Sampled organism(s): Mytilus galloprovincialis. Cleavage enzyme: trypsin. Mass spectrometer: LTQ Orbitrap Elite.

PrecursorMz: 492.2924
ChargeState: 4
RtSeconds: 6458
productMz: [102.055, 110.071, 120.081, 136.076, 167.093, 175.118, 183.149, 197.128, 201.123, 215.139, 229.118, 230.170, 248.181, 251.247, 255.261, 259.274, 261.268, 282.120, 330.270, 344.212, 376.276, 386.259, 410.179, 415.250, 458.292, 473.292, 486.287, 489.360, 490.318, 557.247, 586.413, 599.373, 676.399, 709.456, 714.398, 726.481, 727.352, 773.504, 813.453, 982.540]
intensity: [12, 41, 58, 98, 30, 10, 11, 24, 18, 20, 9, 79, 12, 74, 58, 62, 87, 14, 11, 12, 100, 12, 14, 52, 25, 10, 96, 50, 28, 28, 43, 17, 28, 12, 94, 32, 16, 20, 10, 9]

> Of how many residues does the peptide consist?
Length: 15 residues.

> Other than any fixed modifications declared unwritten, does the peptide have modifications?
Yes, modified as follows: a TMT 6/10/11-plex tag on the N-terminus and a TMT 6/10/11-plex tag on K13.

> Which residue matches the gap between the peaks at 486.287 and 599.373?
The interval measures 113.086 and matches leucine or isoleucine (L/I), residue mass 113.084.

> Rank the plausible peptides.
[+229.1629]-GGAALDLNAVEPK[+229.1629]PR
Estimated probability: 0.99
Close rivals: n/a

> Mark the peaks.
102.055: imm(E)
175.118: y_1
230.170: intact tag
344.212: b_2
415.250: b_3
458.292: a_4
486.287: b_4
599.373: b_5
709.456: y_4-NH3
714.398: b_6
726.481: y_4

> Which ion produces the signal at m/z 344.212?
m/z 344.212 is due to b_2, that is, the first 2 residues (GG), charge 1+.

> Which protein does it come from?
Dynein heavy chain, axonemal (MGAL_10B085544, A0A8B6FT09), residues 3930 to 3944.